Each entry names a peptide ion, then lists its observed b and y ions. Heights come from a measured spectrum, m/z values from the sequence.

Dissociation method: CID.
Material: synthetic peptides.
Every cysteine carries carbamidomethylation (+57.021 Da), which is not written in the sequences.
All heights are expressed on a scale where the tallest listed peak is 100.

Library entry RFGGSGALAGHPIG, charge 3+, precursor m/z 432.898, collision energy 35
1. mz: 181.10; RelativeIntensity: 1; assignment: b3++
2. mz: 189.12; RelativeIntensity: 1; assignment: y2
3. mz: 212.12; RelativeIntensity: 1; assignment: y4++
4. mz: 240.63; RelativeIntensity: 1; assignment: y5++
5. mz: 253.13; RelativeIntensity: 1; assignment: b5++
6. mz: 276.15; RelativeIntensity: 7; assignment: y6++
7. mz: 281.64; RelativeIntensity: 1; assignment: b6++
8. mz: 286.18; RelativeIntensity: 4; assignment: y3
9. mz: 304.18; RelativeIntensity: 1; assignment: b2
10. mz: 317.16; RelativeIntensity: 12; assignment: b7++
11. mz: 332.69; RelativeIntensity: 25; assignment: y7++
12. mz: 361.20; RelativeIntensity: 1; assignment: b3
13. mz: 368.21; RelativeIntensity: 2; assignment: y8++
14. mz: 373.70; RelativeIntensity: 46; assignment: b8++
15. mz: 409.22; RelativeIntensity: 100; assignment: b9++
16. mz: 423.24; RelativeIntensity: 3; assignment: y4
17. mz: 437.73; RelativeIntensity: 1; assignment: b10++
18. mz: 440.24; RelativeIntensity: 1; assignment: y10++
19. mz: 468.75; RelativeIntensity: 1; assignment: y11++
20. mz: 480.26; RelativeIntensity: 90; assignment: y5
21. mz: 497.26; RelativeIntensity: 1; assignment: y12++
22. mz: 505.25; RelativeIntensity: 2; assignment: b5
23. mz: 506.26; RelativeIntensity: 8; assignment: b11++
24. mz: 551.29; RelativeIntensity: 57; assignment: y6
25. mz: 554.79; RelativeIntensity: 4; assignment: b12++
26. mz: 562.27; RelativeIntensity: 4; assignment: b6
27. mz: 611.33; RelativeIntensity: 22; assignment: b13++
28. mz: 633.31; RelativeIntensity: 33; assignment: b7
29. mz: 664.38; RelativeIntensity: 8; assignment: y7
30. mz: 735.41; RelativeIntensity: 1; assignment: y8
31. mz: 746.39; RelativeIntensity: 9; assignment: b8
32. mz: 792.44; RelativeIntensity: 1; assignment: y9
33. mz: 817.43; RelativeIntensity: 1; assignment: b9
34. mz: 874.45; RelativeIntensity: 1; assignment: b10

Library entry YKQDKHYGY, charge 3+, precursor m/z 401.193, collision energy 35
1. mz: 146.59; RelativeIntensity: 3; assignment: b2++
2. mz: 182.08; RelativeIntensity: 25; assignment: y1
3. mz: 239.10; RelativeIntensity: 12; assignment: y2
4. mz: 268.13; RelativeIntensity: 2; assignment: b4++
5. mz: 292.17; RelativeIntensity: 8; assignment: b2
6. mz: 332.18; RelativeIntensity: 2; assignment: b5++
7. mz: 334.16; RelativeIntensity: 31; assignment: y5++
8. mz: 391.68; RelativeIntensity: 45; assignment: y6++
9. mz: 400.71; RelativeIntensity: 4; assignment: b6++
10. mz: 455.71; RelativeIntensity: 19; assignment: y7++
11. mz: 482.24; RelativeIntensity: 24; assignment: b7++
12. mz: 510.75; RelativeIntensity: 56; assignment: b8++
13. mz: 519.75; RelativeIntensity: 100; assignment: y8++
14. mz: 535.25; RelativeIntensity: 16; assignment: b4
15. mz: 539.22; RelativeIntensity: 2; assignment: y4
16. mz: 663.35; RelativeIntensity: 2; assignment: b5
17. mz: 667.32; RelativeIntensity: 2; assignment: y5
18. mz: 782.35; RelativeIntensity: 1; assignment: y6
19. mz: 910.41; RelativeIntensity: 1; assignment: y7

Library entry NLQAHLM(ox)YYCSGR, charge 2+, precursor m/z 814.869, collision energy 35
1. mz: 228.13; RelativeIntensity: 1; assignment: b2
2. mz: 232.14; RelativeIntensity: 1; assignment: y2
3. mz: 319.17; RelativeIntensity: 10; assignment: y3
4. mz: 339.19; RelativeIntensity: 6; assignment: b6++
5. mz: 356.19; RelativeIntensity: 18; assignment: b3
6. mz: 403.17; RelativeIntensity: 3; assignment: y6++
7. mz: 412.71; RelativeIntensity: 5; assignment: b7++
8. mz: 427.23; RelativeIntensity: 12; assignment: b4
9. mz: 479.20; RelativeIntensity: 22; assignment: y4
10. mz: 494.24; RelativeIntensity: 6; assignment: b8++
11. mz: 533.23; RelativeIntensity: 4; assignment: y8++
12. mz: 564.29; RelativeIntensity: 31; assignment: b5
13. mz: 601.76; RelativeIntensity: 39; assignment: y9++
14. mz: 637.28; RelativeIntensity: 27; assignment: y10++
15. mz: 642.27; RelativeIntensity: 35; assignment: y5
16. mz: 655.79; RelativeIntensity: 14; assignment: b10++
17. mz: 677.37; RelativeIntensity: 48; assignment: b6
18. mz: 699.30; RelativeIntensity: 19; assignment: b11++
19. mz: 701.31; RelativeIntensity: 100; assignment: y11++
20. mz: 727.81; RelativeIntensity: 16; assignment: b12++
21. mz: 757.85; RelativeIntensity: 46; assignment: y12++
22. mz: 824.41; RelativeIntensity: 13; assignment: b7
23. mz: 952.37; RelativeIntensity: 65; assignment: y7
24. mz: 987.47; RelativeIntensity: 20; assignment: b8
25. mz: 1065.45; RelativeIntensity: 68; assignment: y8
26. mz: 1150.54; RelativeIntensity: 22; assignment: b9
27. mz: 1202.51; RelativeIntensity: 54; assignment: y9
28. mz: 1273.55; RelativeIntensity: 31; assignment: y10
29. mz: 1310.57; RelativeIntensity: 5; assignment: b10
30. mz: 1397.60; RelativeIntensity: 3; assignment: b11
31. mz: 1401.60; RelativeIntensity: 11; assignment: y11
32. mz: 1454.62; RelativeIntensity: 13; assignment: b12
33. mz: 1514.69; RelativeIntensity: 1; assignment: y12

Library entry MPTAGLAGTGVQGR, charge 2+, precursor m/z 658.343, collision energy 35
1. mz: 229.10; RelativeIntensity: 2; assignment: b2
2. mz: 232.14; RelativeIntensity: 5; assignment: y2
3. mz: 330.15; RelativeIntensity: 8; assignment: b3
4. mz: 360.20; RelativeIntensity: 11; assignment: y3
5. mz: 373.20; RelativeIntensity: 7; assignment: y8++
6. mz: 401.19; RelativeIntensity: 7; assignment: b4
7. mz: 429.74; RelativeIntensity: 1; assignment: y9++
8. mz: 458.21; RelativeIntensity: 6; assignment: b5
9. mz: 458.25; RelativeIntensity: 6; assignment: y10++
10. mz: 459.27; RelativeIntensity: 8; assignment: y4
11. mz: 493.77; RelativeIntensity: 4; assignment: y11++
12. mz: 516.29; RelativeIntensity: 30; assignment: y5
13. mz: 544.30; RelativeIntensity: 7; assignment: y12++
14. mz: 571.29; RelativeIntensity: 26; assignment: b6
15. mz: 592.82; RelativeIntensity: 41; assignment: y13++
16. mz: 617.34; RelativeIntensity: 19; assignment: y6
17. mz: 642.33; RelativeIntensity: 38; assignment: b7
18. mz: 674.36; RelativeIntensity: 100; assignment: y7
19. mz: 699.35; RelativeIntensity: 6; assignment: b8
20. mz: 745.40; RelativeIntensity: 99; assignment: y8
21. mz: 800.40; RelativeIntensity: 6; assignment: b9
22. mz: 857.42; RelativeIntensity: 2; assignment: b10
23. mz: 858.48; RelativeIntensity: 23; assignment: y9
24. mz: 915.50; RelativeIntensity: 63; assignment: y10
25. mz: 956.49; RelativeIntensity: 6; assignment: b11
26. mz: 986.54; RelativeIntensity: 23; assignment: y11
27. mz: 1084.55; RelativeIntensity: 6; assignment: b12
28. mz: 1087.59; RelativeIntensity: 19; assignment: y12
29. mz: 1141.57; RelativeIntensity: 1; assignment: b13
30. mz: 1184.64; RelativeIntensity: 5; assignment: y13

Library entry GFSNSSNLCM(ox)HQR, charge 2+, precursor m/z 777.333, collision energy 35
1. mz: 292.13; RelativeIntensity: 3; assignment: b3
2. mz: 303.18; RelativeIntensity: 28; assignment: y2
3. mz: 406.17; RelativeIntensity: 3; assignment: b4
4. mz: 430.70; RelativeIntensity: 3; assignment: y6++
5. mz: 440.24; RelativeIntensity: 39; assignment: y3
6. mz: 487.72; RelativeIntensity: 1; assignment: y7++
7. mz: 493.20; RelativeIntensity: 7; assignment: b5
8. mz: 531.23; RelativeIntensity: 8; assignment: y8++
9. mz: 574.75; RelativeIntensity: 20; assignment: y9++
10. mz: 580.24; RelativeIntensity: 5; assignment: b6
11. mz: 587.27; RelativeIntensity: 30; assignment: y4
12. mz: 626.25; RelativeIntensity: 5; assignment: b11++
13. mz: 631.77; RelativeIntensity: 38; assignment: y10++
14. mz: 675.29; RelativeIntensity: 90; assignment: y11++
15. mz: 694.28; RelativeIntensity: 4; assignment: b7
16. mz: 747.30; RelativeIntensity: 100; assignment: y5
17. mz: 807.36; RelativeIntensity: 12; assignment: b8
18. mz: 860.39; RelativeIntensity: 38; assignment: y6
19. mz: 967.39; RelativeIntensity: 5; assignment: b9
20. mz: 974.43; RelativeIntensity: 40; assignment: y7
21. mz: 1061.46; RelativeIntensity: 47; assignment: y8
22. mz: 1114.43; RelativeIntensity: 4; assignment: b10
23. mz: 1148.49; RelativeIntensity: 24; assignment: y9
24. mz: 1251.49; RelativeIntensity: 23; assignment: b11
25. mz: 1262.54; RelativeIntensity: 5; assignment: y10
26. mz: 1349.57; RelativeIntensity: 5; assignment: y11
27. mz: 1379.55; RelativeIntensity: 21; assignment: b12

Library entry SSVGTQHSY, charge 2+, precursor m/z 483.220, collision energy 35
1. mz: 175.07; RelativeIntensity: 11; assignment: b2
2. mz: 182.08; RelativeIntensity: 4; assignment: y1
3. mz: 267.62; RelativeIntensity: 1; assignment: y4++
4. mz: 269.11; RelativeIntensity: 5; assignment: y2
5. mz: 274.14; RelativeIntensity: 7; assignment: b3
6. mz: 318.14; RelativeIntensity: 1; assignment: y5++
7. mz: 331.16; RelativeIntensity: 6; assignment: b4
8. mz: 346.65; RelativeIntensity: 1; assignment: y6++
9. mz: 349.17; RelativeIntensity: 1; assignment: b7++
10. mz: 392.68; RelativeIntensity: 3; assignment: b8++
11. mz: 396.19; RelativeIntensity: 90; assignment: y7++
12. mz: 406.17; RelativeIntensity: 8; assignment: y3
13. mz: 432.21; RelativeIntensity: 4; assignment: b5
14. mz: 439.70; RelativeIntensity: 4; assignment: y8++
15. mz: 534.23; RelativeIntensity: 12; assignment: y4
16. mz: 560.27; RelativeIntensity: 2; assignment: b6
17. mz: 635.28; RelativeIntensity: 19; assignment: y5
18. mz: 692.30; RelativeIntensity: 100; assignment: y6
19. mz: 697.33; RelativeIntensity: 5; assignment: b7
20. mz: 784.36; RelativeIntensity: 6; assignment: b8
21. mz: 791.37; RelativeIntensity: 32; assignment: y7
22. mz: 878.40; RelativeIntensity: 1; assignment: y8